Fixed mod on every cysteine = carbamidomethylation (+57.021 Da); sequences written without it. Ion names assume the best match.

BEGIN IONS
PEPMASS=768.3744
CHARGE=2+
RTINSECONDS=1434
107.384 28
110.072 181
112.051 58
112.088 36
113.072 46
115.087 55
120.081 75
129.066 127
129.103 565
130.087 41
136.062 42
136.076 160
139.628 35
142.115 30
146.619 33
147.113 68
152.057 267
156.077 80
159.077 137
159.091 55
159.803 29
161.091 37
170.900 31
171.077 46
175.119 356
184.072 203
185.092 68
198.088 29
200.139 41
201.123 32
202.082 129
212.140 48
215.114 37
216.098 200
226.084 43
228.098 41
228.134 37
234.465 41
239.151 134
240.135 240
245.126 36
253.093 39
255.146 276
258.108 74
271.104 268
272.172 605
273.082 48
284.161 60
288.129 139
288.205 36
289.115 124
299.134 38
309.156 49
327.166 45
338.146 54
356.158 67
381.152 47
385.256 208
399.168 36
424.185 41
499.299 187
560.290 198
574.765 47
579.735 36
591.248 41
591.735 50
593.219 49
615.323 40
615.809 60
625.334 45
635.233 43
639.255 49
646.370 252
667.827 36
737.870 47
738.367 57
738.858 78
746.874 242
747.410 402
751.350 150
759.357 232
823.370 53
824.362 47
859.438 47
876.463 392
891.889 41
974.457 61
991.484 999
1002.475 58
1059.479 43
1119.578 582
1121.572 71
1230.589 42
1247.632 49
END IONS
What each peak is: 175.12 (y1 +R), 272.17 (y2 +P), 385.26 (y3 +L), 499.30 (y4 +N), 646.37 (y5 +F), 747.41 (y6 +T), 876.46 (y7 +E), 991.48 (y8 +D), 1119.58 (y9 +K), 560.29 (y9^2), 1247.63 (y10 +Q), 202.08 (b2 +(carb)-GT), 289.12 (b3 +S), 255.15 (y2-NH3), 859.44 (y7-NH3), 974.46 (y8-NH3), 615.32 (y10-H2O^2), 615.81 (y10-NH3^2), 184.07 (b2-H2O), 271.10 (b3-H2O), 399.17 (b4-H2O), 198.09 (int(SQ-H2O)), 200.14 (int(NL-CO)), 216.10 (int(SQ)), 228.13 (int(NL)), 112.09 (imm R-NH3), 120.08 (imm F)
Suggested sequence: (carb)-GTSQKDETFNLPR (almost certain)
Chemical formula: C64H102N20O24
Mass error: -2.2 ppm
Protein match: Guanylate-binding protein 1 (GBP1, P32455)
Taxon: Homo sapiens
Measured neutral mass: 1534.734 Da

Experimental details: Species: Homo sapiens. The sample: material: lung tissue; clinical group: adjacent non-tumor lung; method: label-free LC-MS/MS, Q Exactive, basic reversed-phase fractionation; fraction: bRPLC fraction 05. Enzyme: trypsin. The technique used to fragment the peptides was HCD.